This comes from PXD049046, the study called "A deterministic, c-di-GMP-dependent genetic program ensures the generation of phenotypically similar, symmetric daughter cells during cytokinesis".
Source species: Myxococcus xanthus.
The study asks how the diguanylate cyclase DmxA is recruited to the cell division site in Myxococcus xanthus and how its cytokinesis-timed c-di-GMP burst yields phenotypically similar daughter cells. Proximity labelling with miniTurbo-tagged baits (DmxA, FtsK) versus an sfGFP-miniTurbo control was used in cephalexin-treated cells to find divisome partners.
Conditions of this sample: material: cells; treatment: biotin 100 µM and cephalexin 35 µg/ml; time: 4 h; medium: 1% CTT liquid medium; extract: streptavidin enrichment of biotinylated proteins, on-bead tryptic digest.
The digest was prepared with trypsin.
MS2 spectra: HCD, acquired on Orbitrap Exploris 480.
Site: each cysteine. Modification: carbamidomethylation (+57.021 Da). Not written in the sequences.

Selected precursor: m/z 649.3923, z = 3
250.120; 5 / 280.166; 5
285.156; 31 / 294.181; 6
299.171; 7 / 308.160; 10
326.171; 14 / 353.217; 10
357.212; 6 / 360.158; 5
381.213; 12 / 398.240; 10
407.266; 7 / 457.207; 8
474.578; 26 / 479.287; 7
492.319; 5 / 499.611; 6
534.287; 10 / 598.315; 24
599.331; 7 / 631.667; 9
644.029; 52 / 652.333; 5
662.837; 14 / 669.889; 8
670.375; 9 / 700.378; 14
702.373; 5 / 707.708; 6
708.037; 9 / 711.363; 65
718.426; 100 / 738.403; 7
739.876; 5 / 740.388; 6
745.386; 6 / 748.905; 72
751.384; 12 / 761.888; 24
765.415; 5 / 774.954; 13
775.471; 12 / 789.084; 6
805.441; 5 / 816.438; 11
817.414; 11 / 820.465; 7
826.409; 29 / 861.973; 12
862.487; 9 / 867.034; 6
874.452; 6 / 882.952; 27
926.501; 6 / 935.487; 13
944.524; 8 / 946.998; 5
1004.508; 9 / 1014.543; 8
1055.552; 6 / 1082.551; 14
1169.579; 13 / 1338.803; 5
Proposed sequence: VNAIIPPLALKGPCITIR
Reliability: 90%
Modified residues: only the fixed ones
Chemical formula: C89H156N24O22S
Precursor mass error: +0.2 ppm
Matched intensity: 24%
Measured neutral mass: 1945.155 Da
Residues the ladder does not order: V1-N2, P7-L10, G12-R18
Annotation:
816.438	y7
944.524	y8
1338.803	y12
669.889	y12++
718.426	y13++
774.954	y14++
867.034	y16++
285.156	b3
398.240	b4
381.213	b4-NH3
299.171	int. NAI
492.319	int. PPLAL